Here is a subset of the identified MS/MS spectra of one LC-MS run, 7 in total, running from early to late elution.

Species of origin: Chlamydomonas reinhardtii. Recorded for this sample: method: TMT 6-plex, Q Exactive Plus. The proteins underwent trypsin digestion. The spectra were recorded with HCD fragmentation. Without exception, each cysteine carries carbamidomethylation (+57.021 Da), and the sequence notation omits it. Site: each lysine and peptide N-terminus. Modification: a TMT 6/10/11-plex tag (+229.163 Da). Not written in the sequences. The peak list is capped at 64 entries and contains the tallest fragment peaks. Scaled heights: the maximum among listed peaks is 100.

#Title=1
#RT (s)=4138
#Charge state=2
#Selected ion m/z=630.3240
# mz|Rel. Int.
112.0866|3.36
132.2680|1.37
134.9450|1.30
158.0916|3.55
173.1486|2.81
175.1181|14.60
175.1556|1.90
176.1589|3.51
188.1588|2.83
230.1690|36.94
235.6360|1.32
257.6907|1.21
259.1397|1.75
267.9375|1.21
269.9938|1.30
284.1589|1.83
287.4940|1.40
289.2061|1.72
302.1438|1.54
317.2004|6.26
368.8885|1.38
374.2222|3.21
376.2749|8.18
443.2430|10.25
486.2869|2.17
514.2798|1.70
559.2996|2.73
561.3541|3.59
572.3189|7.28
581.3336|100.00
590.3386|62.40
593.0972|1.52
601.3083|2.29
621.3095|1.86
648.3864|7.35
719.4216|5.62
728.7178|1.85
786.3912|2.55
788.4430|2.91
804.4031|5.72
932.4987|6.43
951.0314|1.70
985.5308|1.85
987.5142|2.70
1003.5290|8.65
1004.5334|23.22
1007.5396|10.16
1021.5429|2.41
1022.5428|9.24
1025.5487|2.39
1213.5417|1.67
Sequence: SGS(ph)ASGQK
Conf.: firm
Explained intensity: 49%
Organism: Chlamydomonas reinhardtii
Neutral mass: 1258.633 Da
Order not fixed by the main ion series: G6-Q7
Peak annotations:
* 230.1690 = cleaved tag
* 289.2061 = a1
* 317.2004 = b1
* 374.2222 = b2
* 376.2749 = y1
* 443.2430 = b3-98
* 514.2798 = b4-98
* 561.3541 = y3
* 581.3336 = parent-98^2
* 601.3083 = b5-98
* 648.3864 = y4
* 719.4216 = y5
* 786.3912 = b7-98
* 788.4430 = y6-98

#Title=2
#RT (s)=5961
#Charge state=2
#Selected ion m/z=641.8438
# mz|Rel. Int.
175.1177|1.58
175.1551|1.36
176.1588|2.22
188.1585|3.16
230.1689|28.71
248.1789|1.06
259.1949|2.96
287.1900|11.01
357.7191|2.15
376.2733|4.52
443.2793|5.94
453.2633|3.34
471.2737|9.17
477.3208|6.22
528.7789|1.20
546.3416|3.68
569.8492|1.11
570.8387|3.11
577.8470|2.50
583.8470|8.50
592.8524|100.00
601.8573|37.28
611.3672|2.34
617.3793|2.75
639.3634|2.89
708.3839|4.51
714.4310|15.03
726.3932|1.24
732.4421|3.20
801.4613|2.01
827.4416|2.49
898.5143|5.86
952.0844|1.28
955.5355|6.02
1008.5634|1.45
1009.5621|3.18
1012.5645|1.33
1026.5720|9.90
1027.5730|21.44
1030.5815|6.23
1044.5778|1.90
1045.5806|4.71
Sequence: GPSPAS(ph)TK
Conf.: good
Other candidates: GPSPAST(ph)K [speculative]
Too few site-determining ions to place the modification firmly.
Explained intensity: 63%
Organism: Chlamydomonas reinhardtii
Neutral mass: 1281.673 Da
Order not fixed by the main ion series: P2-S3, P4-A5
Peak annotations (first sequence):
* 230.1689 = cleaved tag
* 259.1949 = a1
* 287.1900 = b1
* 357.7191 = y5-98^2
* 376.2733 = y1
* 443.2793 = a3
* 453.2633 = b3-18
* 471.2737 = b3
* 477.3208 = y2
* 546.3416 = y3-98
* 592.8524 = parent-98^2
* 611.3672 = a5
* 617.3793 = y4-98
* 639.3634 = b5
* 708.3839 = b6-98
* 714.4310 = y5-98
* 801.4613 = y6-98
* 898.5143 = y7-98

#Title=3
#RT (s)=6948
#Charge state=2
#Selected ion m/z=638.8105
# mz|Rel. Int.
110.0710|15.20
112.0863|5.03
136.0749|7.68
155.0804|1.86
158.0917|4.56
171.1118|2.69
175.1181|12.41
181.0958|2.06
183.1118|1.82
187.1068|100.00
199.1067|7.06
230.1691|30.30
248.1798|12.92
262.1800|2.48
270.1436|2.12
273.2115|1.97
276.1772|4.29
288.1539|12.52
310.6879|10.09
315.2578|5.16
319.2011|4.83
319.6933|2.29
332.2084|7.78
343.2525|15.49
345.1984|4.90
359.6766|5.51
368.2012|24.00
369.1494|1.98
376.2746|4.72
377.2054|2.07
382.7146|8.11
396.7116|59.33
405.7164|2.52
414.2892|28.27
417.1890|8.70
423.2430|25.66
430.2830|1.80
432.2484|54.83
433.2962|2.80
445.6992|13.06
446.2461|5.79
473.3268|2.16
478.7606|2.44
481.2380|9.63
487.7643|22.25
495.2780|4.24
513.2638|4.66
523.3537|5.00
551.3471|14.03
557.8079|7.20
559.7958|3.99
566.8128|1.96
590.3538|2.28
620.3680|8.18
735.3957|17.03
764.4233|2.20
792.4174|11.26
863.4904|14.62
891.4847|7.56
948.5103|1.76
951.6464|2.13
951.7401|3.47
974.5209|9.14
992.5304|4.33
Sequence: IAHS(ph)DGVTPA
Conf.: firm
Explained intensity: 58%
Organism: Chlamydomonas reinhardtii
Neutral mass: 1275.606 Da
Order not fixed by the main ion series: S4-D5, P9-A10
Peak annotations:
* 110.0710 = imm(H)
* 171.1118 = TP-28 internal
* 181.0958 = TP-18 internal
* 187.1068 = y2
* 199.1067 = TP internal
* 230.1691 = cleaved tag
* 270.1436 = y3-18
* 288.1539 = y3
* 315.2578 = a1
* 343.2525 = b1
* 368.2012 = b5-98^2
* 396.7116 = b6-98^2
* 414.2892 = b2
* 417.1890 = b5^2
* 445.6992 = b6^2
* 446.2461 = b7-98^2
* 523.3537 = a3
* 551.3471 = b3
* 620.3680 = b4-98
* 735.3957 = b5-98
* 792.4174 = b6-98
* 891.4847 = b7-98
* 992.5304 = b8-98

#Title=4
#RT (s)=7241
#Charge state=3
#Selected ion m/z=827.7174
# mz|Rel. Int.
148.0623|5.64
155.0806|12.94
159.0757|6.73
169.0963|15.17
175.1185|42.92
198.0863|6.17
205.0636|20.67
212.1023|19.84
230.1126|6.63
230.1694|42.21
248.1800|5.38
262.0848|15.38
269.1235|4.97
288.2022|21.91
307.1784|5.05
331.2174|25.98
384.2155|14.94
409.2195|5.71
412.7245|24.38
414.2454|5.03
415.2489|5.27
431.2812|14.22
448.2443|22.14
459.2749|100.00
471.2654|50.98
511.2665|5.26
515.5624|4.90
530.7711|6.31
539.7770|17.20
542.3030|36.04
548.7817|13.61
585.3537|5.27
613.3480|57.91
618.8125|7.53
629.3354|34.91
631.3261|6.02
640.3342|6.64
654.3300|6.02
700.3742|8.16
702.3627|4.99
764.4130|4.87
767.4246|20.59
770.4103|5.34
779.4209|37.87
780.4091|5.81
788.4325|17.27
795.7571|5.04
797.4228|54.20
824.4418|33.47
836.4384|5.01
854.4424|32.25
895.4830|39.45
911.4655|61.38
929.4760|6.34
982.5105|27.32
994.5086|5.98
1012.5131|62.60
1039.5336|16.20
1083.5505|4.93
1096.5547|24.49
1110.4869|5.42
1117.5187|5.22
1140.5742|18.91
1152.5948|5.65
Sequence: TQPGPGGASGGM(ox)GATGGPASAGGS(ph)LR
Conf.: firm
Explained intensity: 77%
Organism: Chlamydomonas reinhardtii
Neutral mass: 2480.130 Da
Order not fixed by the main ion series: P3-G4, P5-G6, M12-A14, T15-S24
Peak annotations:
* 155.0806 = PG internal
* 159.0757 = AS internal
* 169.0963 = PA internal
* 175.1185 = y1
* 205.0636 = GM(ox) internal
* 212.1023 = GPG internal
* 230.1126 = GAT internal
* 230.1694 = cleaved tag
* 262.0848 = GGM(ox) internal
* 269.1235 = GPGG internal
* 288.2022 = y2
* 331.2174 = b1
* 414.2454 = y4-98
* 431.2812 = a2
* 459.2749 = b2
* 471.2654 = y5-98
* 542.3030 = y6-98
* 585.3537 = a4
* 613.3480 = b4
* 629.3354 = y7-98
* 700.3742 = y8-98
* 767.4246 = b6
* 797.4228 = y9-98
* 824.4418 = b7
* 854.4424 = y10-98
* 895.4830 = b8
* 911.4655 = y11-98
* 982.5105 = b9
* 1012.5131 = y12-98
* 1039.5336 = b10
* 1083.5505 = y13-98
* 1096.5547 = b11
* 1110.4869 = y12
* 1140.5742 = y14-98

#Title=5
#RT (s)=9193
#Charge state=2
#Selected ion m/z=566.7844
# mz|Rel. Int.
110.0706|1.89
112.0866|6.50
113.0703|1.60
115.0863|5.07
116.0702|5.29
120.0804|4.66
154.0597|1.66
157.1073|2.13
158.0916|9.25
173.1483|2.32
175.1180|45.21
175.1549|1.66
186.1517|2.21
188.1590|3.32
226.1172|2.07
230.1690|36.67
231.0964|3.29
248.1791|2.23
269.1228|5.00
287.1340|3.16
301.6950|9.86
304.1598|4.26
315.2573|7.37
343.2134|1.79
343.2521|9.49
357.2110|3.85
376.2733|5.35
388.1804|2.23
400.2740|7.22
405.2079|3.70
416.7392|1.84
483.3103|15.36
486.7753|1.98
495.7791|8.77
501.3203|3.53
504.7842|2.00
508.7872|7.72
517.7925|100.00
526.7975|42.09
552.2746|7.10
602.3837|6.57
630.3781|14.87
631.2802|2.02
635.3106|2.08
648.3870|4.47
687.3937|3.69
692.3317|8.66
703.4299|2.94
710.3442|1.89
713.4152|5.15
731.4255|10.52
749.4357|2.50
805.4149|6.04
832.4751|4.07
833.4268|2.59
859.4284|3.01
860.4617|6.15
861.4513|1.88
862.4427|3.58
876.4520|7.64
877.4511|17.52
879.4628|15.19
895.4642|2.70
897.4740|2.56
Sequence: LGT(ph)FTER
Conf.: firm
Explained intensity: 59%
Organism: Chlamydomonas reinhardtii
Neutral mass: 1131.554 Da
Order not fixed by the main ion series: none
Peak annotations:
* 112.0866 = imm(R-17)
* 120.0804 = imm(F)
* 157.1073 = y1-18
* 158.0916 = y1-17
* 175.1180 = y1
* 230.1690 = cleaved tag
* 231.0964 = TE internal
* 287.1340 = y2-17
* 304.1598 = y2
* 315.2573 = a1
* 343.2521 = b1
* 388.1804 = y3-17
* 400.2740 = b2
* 405.2079 = y3
* 483.3103 = b3-98
* 517.7925 = parent-98^2
* 552.2746 = y4
* 630.3781 = b4-98
* 635.3106 = y5-98
* 692.3317 = y6-98
* 710.3442 = b4-18
* 731.4255 = b5-98
* 860.4617 = b6-98

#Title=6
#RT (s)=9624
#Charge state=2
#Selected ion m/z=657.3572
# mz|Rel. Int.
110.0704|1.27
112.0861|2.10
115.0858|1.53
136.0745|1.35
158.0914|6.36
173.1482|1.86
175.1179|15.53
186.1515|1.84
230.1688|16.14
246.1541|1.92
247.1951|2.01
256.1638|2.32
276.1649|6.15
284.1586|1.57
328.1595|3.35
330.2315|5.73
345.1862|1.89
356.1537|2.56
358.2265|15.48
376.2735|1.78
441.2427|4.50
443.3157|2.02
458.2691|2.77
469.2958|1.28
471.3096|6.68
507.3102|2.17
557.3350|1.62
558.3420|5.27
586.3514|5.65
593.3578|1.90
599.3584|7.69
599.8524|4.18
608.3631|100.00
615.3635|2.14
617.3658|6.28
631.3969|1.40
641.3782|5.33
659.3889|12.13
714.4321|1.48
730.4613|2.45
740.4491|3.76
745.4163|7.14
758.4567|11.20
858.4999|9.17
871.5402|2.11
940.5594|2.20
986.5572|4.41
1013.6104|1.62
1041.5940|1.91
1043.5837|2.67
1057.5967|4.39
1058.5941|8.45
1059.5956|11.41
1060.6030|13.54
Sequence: QLSTVLS(ph)TR
Conf.: firm
Explained intensity: 70%
Organism: Chlamydomonas reinhardtii
Neutral mass: 1312.700 Da
Order not fixed by the main ion series: none
Peak annotations:
* 112.0861 = imm(R-17)
* 158.0914 = y1-17
* 175.1179 = y1
* 230.1688 = cleaved tag
* 276.1649 = y2
* 328.1595 = y5^2
* 330.2315 = a1
* 345.1862 = y3-98
* 358.2265 = b1
* 443.3157 = a2
* 458.2691 = y4-98
* 471.3096 = b2
* 557.3350 = y5-98
* 558.3420 = b3
* 608.3631 = parent-98^2
* 631.3969 = a4
* 641.3782 = b4-18
* 659.3889 = b4
* 730.4613 = a5
* 740.4491 = b5-18
* 745.4163 = y7-98
* 758.4567 = b5
* 858.4999 = y8-98
* 871.5402 = b6
* 940.5594 = b7-98

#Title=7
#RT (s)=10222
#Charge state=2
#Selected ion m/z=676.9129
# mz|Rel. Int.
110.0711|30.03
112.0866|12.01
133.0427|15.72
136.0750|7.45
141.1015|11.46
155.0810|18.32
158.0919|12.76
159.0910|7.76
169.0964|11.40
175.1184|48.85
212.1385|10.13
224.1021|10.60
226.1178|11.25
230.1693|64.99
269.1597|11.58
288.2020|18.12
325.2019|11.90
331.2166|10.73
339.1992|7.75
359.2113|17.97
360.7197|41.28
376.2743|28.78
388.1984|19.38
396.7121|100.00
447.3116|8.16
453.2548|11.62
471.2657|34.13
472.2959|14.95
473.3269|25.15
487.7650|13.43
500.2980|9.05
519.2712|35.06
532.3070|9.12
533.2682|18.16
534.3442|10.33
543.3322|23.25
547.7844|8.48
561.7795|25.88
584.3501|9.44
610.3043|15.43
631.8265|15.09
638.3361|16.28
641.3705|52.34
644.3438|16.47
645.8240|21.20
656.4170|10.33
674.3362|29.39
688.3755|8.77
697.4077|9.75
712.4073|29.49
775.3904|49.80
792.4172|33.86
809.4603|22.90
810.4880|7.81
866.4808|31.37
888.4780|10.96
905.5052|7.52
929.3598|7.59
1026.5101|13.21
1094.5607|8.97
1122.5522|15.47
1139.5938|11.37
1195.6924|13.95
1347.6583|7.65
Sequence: ELALYSAK
Conf.: good
Explained intensity: 17%
Organism: Chlamydomonas reinhardtii
Neutral mass: 1351.811 Da
Order not fixed by the main ion series: none
Peak annotations:
* 136.0750 = imm(Y)
* 230.1693 = cleaved tag
* 331.2166 = a1
* 359.2113 = b1
* 376.2743 = y1
* 447.3116 = y2
* 472.2959 = b2
* 534.3442 = y3
* 543.3322 = b3
* 656.4170 = b4
* 697.4077 = y4
* 810.4880 = y5